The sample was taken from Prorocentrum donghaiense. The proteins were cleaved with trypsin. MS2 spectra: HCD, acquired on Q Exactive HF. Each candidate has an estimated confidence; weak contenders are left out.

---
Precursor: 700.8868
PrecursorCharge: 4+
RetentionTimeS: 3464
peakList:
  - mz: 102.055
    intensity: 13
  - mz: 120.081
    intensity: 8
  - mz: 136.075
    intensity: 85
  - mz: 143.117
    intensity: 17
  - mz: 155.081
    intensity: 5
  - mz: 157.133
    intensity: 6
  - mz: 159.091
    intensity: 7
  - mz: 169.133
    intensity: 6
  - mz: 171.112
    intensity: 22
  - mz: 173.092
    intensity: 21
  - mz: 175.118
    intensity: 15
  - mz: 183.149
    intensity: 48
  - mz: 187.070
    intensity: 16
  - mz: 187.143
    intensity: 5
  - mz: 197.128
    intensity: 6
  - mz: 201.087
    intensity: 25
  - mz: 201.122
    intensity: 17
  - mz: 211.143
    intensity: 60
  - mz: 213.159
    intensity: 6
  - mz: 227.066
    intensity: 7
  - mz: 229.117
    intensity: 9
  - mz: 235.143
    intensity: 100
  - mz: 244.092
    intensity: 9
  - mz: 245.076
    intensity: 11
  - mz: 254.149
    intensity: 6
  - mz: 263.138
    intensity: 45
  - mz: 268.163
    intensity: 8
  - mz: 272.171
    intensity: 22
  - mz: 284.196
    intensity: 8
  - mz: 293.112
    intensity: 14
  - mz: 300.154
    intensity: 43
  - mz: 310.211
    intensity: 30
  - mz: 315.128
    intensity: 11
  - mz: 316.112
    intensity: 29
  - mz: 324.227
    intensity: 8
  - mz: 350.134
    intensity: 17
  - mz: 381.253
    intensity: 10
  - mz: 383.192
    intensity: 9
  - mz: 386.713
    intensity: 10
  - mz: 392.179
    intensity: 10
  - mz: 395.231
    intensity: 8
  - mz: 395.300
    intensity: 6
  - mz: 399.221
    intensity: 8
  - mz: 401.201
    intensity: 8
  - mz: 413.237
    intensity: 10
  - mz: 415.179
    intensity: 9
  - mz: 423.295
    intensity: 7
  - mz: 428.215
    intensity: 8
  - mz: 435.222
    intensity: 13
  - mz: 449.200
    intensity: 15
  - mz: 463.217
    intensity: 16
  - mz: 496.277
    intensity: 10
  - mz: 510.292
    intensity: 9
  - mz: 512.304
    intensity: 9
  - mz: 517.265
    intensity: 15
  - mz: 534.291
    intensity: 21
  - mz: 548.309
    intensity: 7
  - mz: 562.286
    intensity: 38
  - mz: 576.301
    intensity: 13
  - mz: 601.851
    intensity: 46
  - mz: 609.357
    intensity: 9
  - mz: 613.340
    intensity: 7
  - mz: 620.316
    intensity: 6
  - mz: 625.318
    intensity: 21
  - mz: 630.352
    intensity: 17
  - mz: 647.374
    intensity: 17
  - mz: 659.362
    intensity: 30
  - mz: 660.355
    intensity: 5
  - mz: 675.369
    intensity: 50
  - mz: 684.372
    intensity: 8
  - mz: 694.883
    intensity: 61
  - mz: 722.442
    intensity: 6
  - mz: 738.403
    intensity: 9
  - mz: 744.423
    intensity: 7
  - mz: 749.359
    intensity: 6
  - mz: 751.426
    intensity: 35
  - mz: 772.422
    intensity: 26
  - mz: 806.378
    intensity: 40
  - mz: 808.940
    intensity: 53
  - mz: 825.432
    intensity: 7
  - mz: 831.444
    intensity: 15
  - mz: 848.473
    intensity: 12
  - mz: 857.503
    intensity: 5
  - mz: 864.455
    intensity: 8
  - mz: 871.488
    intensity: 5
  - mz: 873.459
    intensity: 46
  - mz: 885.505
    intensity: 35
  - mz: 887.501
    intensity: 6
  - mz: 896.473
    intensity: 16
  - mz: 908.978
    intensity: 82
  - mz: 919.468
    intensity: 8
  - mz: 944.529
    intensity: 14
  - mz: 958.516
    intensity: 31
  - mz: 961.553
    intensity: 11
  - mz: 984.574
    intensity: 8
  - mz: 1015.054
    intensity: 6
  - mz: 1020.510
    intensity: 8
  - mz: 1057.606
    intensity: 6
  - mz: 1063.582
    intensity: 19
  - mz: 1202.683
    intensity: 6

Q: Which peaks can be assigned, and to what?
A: {"102.055": "imm E", "120.081": "imm F", "136.075": "imm Y", "143.117": "int(GI-CO)", "155.081": "int(AT-H2O)", "171.112": "int(GI)", "173.092": "int(AT)", "175.118": "y1", "183.149": "int(LP-CO)", "187.070": "int(EG)", "201.087": "int(AE)", "201.122": "int(DI-CO)", "211.143": "int(LP)", "213.159": "int(LV)", "227.066": "int(ED-H2O)", "229.117": "int(DI)", "235.143": "a2", "244.092": "int(DQ)", "245.076": "int(ED)", "263.138": "b2", "272.171": "y2", "284.196": "int(GIL)", "293.112": "int(YE)", "300.154": "int(EGI)", "310.211": "int(PLV)", "315.128": "int(ADQ)", "316.112": "int(AED)", "324.227": "int(ILP)", "350.134": "int(YEG)", "392.179": "b3", "413.237": "int(EGIL)", "415.179": "int(VAED)", "423.295": "int(LPLV)", "428.215": "int(IADQ)", "449.200": "b4", "463.217": "int(YEGI)", "510.292": "int(PLVAE)", "534.291": "a5", "562.286": "b5", "601.851": "y10++", "613.340": "y5-NH3", "625.318": "int(PLVAED)", "647.374": "a6", "659.362": "y11++", "675.369": "b6", "684.372": "y6-NH3", "694.883": "y12++", "744.423": "a7", "751.426": "y13++", "772.422": "b7", "808.940": "y14++", "831.444": "y7-NH3", "848.473": "y7", "864.455": "y15-H2O++", "873.459": "y15++", "885.505": "b8", "908.978": "y16++", "944.529": "y8-NH3", "958.516": "y17++", "961.553": "y8", "984.574": "b9", "1015.054": "y18++", "1057.606": "y9-NH3", "1063.582": "y19++"}

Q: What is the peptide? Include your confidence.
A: VYEGILPLVAEDIADQIIFATTRPR, probability 99%